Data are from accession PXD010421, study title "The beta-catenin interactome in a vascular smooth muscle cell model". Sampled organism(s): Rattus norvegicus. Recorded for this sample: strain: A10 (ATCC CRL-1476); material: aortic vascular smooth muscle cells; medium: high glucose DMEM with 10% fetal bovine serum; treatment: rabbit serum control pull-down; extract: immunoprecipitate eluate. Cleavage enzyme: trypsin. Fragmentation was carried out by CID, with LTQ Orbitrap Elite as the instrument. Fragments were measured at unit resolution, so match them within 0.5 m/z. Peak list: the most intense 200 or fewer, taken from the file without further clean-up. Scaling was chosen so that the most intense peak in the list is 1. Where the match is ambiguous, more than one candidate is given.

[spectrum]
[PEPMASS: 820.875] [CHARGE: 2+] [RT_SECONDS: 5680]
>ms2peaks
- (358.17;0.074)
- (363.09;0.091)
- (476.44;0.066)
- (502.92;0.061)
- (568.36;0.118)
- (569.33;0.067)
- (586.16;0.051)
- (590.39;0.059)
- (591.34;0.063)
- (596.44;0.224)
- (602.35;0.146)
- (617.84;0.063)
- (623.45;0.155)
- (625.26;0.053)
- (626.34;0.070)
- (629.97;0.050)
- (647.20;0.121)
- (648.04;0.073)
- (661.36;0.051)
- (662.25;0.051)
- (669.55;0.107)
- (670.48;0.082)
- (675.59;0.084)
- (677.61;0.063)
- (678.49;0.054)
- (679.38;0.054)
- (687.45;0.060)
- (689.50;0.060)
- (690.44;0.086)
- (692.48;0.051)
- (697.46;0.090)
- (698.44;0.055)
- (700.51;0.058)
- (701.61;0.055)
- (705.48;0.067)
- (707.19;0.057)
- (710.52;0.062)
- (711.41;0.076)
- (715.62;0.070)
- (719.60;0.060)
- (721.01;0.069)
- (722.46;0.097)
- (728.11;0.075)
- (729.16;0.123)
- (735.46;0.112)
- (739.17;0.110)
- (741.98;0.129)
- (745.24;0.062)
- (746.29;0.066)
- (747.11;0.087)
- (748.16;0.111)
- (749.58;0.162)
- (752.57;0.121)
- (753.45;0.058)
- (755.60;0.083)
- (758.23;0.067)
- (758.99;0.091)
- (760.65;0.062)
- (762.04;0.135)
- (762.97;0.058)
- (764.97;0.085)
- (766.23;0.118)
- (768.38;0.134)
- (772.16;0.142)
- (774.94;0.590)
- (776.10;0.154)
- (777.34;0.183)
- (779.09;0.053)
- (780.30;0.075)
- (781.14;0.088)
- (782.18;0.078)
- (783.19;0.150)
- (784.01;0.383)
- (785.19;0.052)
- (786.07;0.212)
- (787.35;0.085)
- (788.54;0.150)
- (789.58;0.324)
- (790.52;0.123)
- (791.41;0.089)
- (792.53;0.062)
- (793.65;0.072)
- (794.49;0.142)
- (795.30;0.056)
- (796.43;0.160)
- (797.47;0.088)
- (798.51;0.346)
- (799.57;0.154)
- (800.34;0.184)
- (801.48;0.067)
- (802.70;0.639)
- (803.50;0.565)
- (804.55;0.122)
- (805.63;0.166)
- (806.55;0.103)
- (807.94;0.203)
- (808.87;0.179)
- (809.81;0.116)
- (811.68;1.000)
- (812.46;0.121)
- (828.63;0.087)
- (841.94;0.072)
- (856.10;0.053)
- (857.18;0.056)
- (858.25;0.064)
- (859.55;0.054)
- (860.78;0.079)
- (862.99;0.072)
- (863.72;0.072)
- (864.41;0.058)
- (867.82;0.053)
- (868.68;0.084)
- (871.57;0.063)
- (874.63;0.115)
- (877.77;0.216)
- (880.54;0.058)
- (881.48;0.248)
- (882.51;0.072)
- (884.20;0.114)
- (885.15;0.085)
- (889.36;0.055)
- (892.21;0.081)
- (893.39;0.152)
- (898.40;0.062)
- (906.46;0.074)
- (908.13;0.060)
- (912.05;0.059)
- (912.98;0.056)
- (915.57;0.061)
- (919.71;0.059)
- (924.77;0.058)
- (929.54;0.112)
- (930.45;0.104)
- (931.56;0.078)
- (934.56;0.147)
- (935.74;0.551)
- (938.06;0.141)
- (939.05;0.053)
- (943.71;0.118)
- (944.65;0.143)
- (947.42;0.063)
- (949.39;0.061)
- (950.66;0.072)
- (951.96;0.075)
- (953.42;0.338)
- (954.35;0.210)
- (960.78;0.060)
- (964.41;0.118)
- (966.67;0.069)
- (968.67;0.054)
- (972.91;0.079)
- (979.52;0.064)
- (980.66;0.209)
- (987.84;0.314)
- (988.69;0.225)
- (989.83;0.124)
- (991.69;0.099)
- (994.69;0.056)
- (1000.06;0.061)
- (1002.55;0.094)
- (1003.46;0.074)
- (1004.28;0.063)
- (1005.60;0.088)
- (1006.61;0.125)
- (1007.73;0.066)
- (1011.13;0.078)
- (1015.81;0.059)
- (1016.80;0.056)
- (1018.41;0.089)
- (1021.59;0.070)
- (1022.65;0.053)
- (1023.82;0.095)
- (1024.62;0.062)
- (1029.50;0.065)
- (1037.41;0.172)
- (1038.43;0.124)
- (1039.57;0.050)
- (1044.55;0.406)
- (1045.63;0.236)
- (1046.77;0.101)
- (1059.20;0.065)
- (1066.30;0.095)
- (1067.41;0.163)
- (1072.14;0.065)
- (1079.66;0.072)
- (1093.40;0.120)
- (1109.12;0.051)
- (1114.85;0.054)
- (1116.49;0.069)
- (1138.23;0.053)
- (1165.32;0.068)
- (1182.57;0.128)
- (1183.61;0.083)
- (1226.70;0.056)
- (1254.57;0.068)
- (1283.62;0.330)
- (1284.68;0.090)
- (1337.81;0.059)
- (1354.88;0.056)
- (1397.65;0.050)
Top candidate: (+57.02)-WNTDSVEEFLSEK (uncertain)
Measured neutral mass: 1639.735 Da
Explained peaks: [(358.17, "b2"), (363.09, "y3"), (476.44, "y4"), (623.45, "y5"), (661.36, "b5"), (752.57, "y6"), (753.45, "y6 isotope"), (811.68, "precursor-H2O^2"), (881.48, "y7"), (882.51, "y7 isotope"), (889.36, "b7"), (980.66, "y8"), (1018.41, "b8"), (1067.41, "y9"), (1182.57, "y10"), (1183.61, "y10 isotope"), (1283.62, "y11"), (1284.68, "y11 isotope"), (1397.65, "y12")]